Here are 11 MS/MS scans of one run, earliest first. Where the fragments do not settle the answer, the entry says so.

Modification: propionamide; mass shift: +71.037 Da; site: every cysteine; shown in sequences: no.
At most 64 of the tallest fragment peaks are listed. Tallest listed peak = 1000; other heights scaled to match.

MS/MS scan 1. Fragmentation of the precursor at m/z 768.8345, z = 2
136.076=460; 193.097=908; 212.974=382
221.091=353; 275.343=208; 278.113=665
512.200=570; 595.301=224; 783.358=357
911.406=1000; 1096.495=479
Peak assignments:
512.200 y4
783.358 y7 +GTL
911.406 y9 +GA
1096.495 y11 +GQ
221.091 b2 +GY
278.113 b3 +G
193.097 a2
136.076 immonium Y
Proposed sequence: GYGYGQGAGTLSM[+31.9898]DK (confidence 40%)

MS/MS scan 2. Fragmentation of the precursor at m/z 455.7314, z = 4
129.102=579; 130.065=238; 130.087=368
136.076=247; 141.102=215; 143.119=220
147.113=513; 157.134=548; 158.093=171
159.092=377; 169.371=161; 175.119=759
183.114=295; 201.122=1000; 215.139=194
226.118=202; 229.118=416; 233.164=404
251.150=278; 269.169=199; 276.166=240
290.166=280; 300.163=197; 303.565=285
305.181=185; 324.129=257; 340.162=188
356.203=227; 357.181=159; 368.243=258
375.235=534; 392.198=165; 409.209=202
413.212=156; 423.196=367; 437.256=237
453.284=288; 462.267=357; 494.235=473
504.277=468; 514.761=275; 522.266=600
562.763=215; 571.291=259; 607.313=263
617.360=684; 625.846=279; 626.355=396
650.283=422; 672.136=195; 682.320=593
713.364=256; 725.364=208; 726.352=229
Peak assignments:
175.119 y1 +R
375.235 y3 +SL
462.267 y4 +S
300.163 y5²⁺ +H
713.364 y6 +N
324.129 b3 +GEH
423.196 b4 +V
494.235 b5 +A
607.313 b6 +L
158.093 y1-NH3
562.763 y9-NH3²⁺
159.092 immonium W
Proposed sequence: GEHVALANWQNHSSLR picked at isotope +1 (confidence 98%)
Intensity explained: 24%

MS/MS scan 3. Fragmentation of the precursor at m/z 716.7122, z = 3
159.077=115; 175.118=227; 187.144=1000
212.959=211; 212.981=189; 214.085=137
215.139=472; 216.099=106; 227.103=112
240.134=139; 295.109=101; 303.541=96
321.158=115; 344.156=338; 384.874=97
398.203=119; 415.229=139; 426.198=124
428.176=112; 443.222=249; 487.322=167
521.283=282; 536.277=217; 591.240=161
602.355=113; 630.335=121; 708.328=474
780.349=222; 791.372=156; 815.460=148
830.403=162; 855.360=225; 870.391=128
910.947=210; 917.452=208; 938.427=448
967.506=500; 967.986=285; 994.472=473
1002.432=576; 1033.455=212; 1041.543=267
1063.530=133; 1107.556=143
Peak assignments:
487.322 y4
602.355 y5 +D
815.460 y7 +NV
1041.543 y9 +PE
521.283 y9²⁺
910.947 y16²⁺
967.506 y17²⁺ +L
215.139 b2 +TI
994.472 b9
1107.556 b10 +I
187.144 a2
344.156 internal-NQT
443.222 internal-LSNQ
Proposed sequence: TILSNQTVDIPENVDINLK + a sodium ion in place of a proton (+21.982 Da) (site open) (confidence 40%)

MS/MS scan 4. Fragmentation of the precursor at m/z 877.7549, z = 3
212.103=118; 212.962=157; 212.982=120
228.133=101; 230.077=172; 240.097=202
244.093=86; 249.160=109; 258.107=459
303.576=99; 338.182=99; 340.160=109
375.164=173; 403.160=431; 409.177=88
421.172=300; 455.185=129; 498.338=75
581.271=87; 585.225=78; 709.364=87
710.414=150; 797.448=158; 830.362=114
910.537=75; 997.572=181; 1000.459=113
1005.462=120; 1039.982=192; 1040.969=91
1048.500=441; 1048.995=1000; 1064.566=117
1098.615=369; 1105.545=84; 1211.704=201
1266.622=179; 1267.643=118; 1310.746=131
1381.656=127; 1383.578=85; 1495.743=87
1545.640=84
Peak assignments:
338.182 y2 +YR
581.271 y4 +NE
709.364 y5 +K
1064.566 y8 +LLE
1266.622 y10 +SD
1381.656 y11 +D
1048.500 y17²⁺
258.107 b2 +EQ
421.172 b3 +Y
1039.982 y17-NH3²⁺
240.097 b2-H2O
403.160 b3-H2O
340.160 internal-PNQ
455.185 internal-PNQD
1048.995 y17²⁺ iso1
Proposed sequence: EQYIPNQDFLDSDLLEKNEYR picked at isotope +2 (confidence 70%); EQYIPN[+0.9840]QDFLDSDLLEKNEYR picked at isotope +1 (confidence 15%)
Either deamidation, or the instrument picked a heavier isotope.

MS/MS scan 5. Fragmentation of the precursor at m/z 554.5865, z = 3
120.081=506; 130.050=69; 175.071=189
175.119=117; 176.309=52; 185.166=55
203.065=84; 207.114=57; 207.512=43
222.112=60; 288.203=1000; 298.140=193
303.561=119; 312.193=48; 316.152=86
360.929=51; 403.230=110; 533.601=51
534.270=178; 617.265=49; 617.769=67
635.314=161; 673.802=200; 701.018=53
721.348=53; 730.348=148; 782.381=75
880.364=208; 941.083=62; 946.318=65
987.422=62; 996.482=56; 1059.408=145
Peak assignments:
175.119 y1 +R
288.203 y2 +L
403.230 y3 +D
534.270 y4 +M
635.314 y5 +T
782.381 y6 +F
617.265 y10²⁺
673.802 y11²⁺ +L
730.348 y12²⁺ +L
203.065 b2 +DS
316.152 b3 +L
880.364 b8
721.348 y12-H2O²⁺
298.140 b3-H2O
175.071 a2
120.081 immonium F
617.769 y10²⁺ iso1
Proposed sequence: DSLLQDGEFTMDLR with a sodium ion in place of a proton (+21.982 Da); the site is not settled (confidence 90%)

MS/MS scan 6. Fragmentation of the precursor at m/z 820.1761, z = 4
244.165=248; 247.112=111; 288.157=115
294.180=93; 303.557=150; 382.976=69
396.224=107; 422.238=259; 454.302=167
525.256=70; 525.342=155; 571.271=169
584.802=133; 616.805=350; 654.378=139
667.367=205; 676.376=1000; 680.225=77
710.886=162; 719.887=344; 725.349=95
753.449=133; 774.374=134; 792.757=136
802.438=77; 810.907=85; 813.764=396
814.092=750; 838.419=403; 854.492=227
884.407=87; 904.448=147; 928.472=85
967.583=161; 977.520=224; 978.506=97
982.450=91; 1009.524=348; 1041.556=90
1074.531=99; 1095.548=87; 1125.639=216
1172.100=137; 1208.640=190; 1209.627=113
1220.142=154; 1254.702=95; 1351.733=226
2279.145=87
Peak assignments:
616.805 y11²⁺
774.374 y14²⁺ +TVD
904.448 y16²⁺ +FI
1009.524 y18²⁺ +PL
1220.142 y22²⁺
813.764 y22³⁺
571.271 b5
725.349 b7 +PG
838.419 b8 +L
584.802 y11-CH4SO²⁺
977.520 y18-CH4SO²⁺
294.180 internal-PPV
422.238 internal-PPVQ
814.092 y22³⁺ iso1
Proposed sequence: QLEAEPGLPPVQPLFITVDPERDTVAAM[+15.9949]AR picked at isotope +1 (confidence 45%); QLEAEPGLPPVQ[+0.9840]PLFITVDPERDTVAAM[+15.9949]AR (confidence 15%)
Either deamidation, or the instrument picked a heavier isotope.

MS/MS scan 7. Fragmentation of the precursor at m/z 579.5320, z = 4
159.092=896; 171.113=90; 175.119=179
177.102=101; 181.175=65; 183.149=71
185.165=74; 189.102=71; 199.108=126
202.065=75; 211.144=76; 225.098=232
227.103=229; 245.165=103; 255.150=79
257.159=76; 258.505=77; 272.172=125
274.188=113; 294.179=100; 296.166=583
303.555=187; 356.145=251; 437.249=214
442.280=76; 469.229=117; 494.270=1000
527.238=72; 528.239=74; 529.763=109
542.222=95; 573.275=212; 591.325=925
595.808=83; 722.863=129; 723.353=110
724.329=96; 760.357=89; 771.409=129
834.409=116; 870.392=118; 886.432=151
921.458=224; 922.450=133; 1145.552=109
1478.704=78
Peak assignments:
175.119 y1 +R
274.188 y2 +V
437.249 y3 +Y
494.270 y4 +G
591.325 y5 +P
296.166 y5²⁺
921.458 y8 +SGW
529.763 y9²⁺ +H
1145.552 y10 +S
573.275 y10²⁺
722.863 y12²⁺ +WL
211.144 b2 +LP
469.229 b4 +EE
870.392 b7 +WSQ
257.159 y2-NH3
724.329 b6-H2O
760.357 b13-H2O²⁺
183.149 a2
199.108 internal-PE-CO
225.098 internal-SH
227.103 internal-PE
356.145 internal-PEE
542.222 internal-PEEW
159.092 immonium W
Proposed sequence: LPEEWSQWLSHSGWPGYVR picked at isotope +1 (confidence 99%)
Intensity explained: 74%

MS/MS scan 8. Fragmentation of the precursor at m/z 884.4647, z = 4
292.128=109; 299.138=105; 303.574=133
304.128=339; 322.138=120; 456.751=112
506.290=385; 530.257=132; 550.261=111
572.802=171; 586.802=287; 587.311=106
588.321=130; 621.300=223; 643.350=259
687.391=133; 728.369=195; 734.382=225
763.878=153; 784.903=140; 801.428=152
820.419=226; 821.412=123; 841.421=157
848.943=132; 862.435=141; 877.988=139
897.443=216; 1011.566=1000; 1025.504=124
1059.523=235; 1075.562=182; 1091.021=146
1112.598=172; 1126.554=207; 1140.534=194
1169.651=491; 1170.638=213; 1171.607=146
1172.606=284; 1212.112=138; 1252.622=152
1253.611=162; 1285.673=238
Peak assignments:
588.321 y4
687.391 y5 +V
801.428 y6 +N
1011.566 y8 +PL
506.290 y8²⁺
1169.651 y10 +GT
322.138 b3 +ASY
821.412 b14²⁺
1091.021 b19²⁺
1126.554 b20²⁺ +A
304.128 b3-H2O
1253.611 b23-NH3²⁺
Proposed sequence: ASYYQLALEQLHSHPEALEALGTPLNVHYLR picked at isotope +1 (confidence 90%)
Intensity explained: 38%

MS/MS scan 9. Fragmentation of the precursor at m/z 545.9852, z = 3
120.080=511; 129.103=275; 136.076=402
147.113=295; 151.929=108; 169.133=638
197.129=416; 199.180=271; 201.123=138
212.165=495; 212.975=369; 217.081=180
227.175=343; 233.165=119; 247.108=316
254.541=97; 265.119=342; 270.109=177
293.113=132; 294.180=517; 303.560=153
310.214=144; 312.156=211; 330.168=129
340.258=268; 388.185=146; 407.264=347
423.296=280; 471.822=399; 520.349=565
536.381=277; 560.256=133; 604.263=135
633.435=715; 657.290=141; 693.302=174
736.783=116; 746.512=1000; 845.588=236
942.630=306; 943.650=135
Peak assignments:
147.113 y1 +K
294.180 y2 +F
407.264 y3 +I
520.349 y4 +L
633.435 y5 +I
746.512 y6 +L
845.588 y7 +V
423.296 y7²⁺
942.630 y8 +P
471.822 y8²⁺
293.113 b2 +EY
693.302 b6
129.103 y1-H2O
388.185 b3-H2O
604.263 b5-H2O
265.119 a2
169.133 internal-PV-CO
197.129 internal-PV
199.180 internal-LI-CO
217.081 internal-DT
227.175 internal-LI
310.214 internal-PVL
312.156 internal-LDT-H2O
330.168 internal-LDT
340.258 internal-LIL
536.381 internal-PVLIL
120.080 immonium F
136.076 immonium Y
Proposed sequence: EYLDTAPVLILIFK picked at isotope +1 (confidence 99%)
Intensity explained: 79%

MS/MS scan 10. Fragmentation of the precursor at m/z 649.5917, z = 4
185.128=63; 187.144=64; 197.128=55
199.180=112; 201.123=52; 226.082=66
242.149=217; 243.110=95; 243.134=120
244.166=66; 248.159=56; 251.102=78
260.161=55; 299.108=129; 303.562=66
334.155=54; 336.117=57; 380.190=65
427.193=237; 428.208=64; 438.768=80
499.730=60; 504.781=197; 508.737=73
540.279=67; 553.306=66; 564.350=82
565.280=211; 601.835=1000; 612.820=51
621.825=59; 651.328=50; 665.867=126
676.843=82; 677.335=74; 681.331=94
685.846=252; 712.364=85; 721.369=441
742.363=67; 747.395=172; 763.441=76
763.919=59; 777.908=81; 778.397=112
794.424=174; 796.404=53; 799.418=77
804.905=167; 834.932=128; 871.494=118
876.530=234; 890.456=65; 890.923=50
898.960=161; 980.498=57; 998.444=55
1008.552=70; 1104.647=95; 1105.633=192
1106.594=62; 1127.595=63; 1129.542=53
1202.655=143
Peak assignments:
260.161 y2 +QL
799.418 y7
243.134 b2 +EI
380.190 b3 +H
508.737 b8²⁺
1129.542 b9 +L
565.280 b9²⁺
621.825 b10²⁺ +L
685.846 b11²⁺ +Q
721.369 b12²⁺ +A
777.908 b13²⁺ +L
834.932 b14²⁺ +N
898.960 b15²⁺ +Q
242.149 y2-H2O
998.444 b8-H2O
499.730 b8-H2O²⁺
612.820 b10-H2O²⁺
676.843 b11-H2O²⁺
677.335 b11-NH3²⁺
712.364 b12-H2O²⁺
890.456 b15-NH3²⁺
427.193 internal-NQPS
540.279 internal-PSNQL
Proposed sequence: EIHHSFQHLLQALNQPSNQLQL (confidence 99%)
Intensity explained: 37%

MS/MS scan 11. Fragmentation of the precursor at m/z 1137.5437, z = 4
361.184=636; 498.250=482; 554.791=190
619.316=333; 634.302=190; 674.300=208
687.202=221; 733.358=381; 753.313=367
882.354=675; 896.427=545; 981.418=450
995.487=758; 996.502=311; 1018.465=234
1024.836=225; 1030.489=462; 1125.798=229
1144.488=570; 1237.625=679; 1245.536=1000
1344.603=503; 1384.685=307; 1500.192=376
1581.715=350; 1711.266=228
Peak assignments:
361.184 y3 +GER
753.313 y6 +NYD
882.354 y7 +E
981.418 y8 +V
1144.488 y9 +Y
1245.536 y10 +T
1344.603 y11 +V
634.302 b5
733.358 b6 +V
896.427 b7 +Y
995.487 b8 +V
498.250 b8²⁺
554.791 b9²⁺ +L
1237.625 b10 +E
619.316 b10²⁺
1384.685 b11 +F
Proposed sequence: RQEGYVYVLEFYGTNTLEVIHVSENM[+15.9949]LVTYVENYDGER picked at isotope +2 (confidence 45%); RQEGYVYVLEFYGTNTLEVIHVSEN[+0.9840]M[+15.9949]LVTYVENYDGER picked at isotope +1 (confidence 20%); RQEGYVYVLEFYGTN[+0.9840]TLEVIHVSENM[+15.9949]LVTYVENYDGER picked at isotope +1 (confidence 20%)
Either deamidation, or the instrument picked a heavier isotope.

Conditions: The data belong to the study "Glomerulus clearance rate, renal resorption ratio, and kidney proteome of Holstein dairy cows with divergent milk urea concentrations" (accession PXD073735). The sample was obtained from Bos taurus. The sample: strain: German Holstein; material: kidney cortex and medulla; medium: total mixed ration, 15% crude protein. Protein digestion was performed with trypsin. Acquisition was done on Q Exactive HF.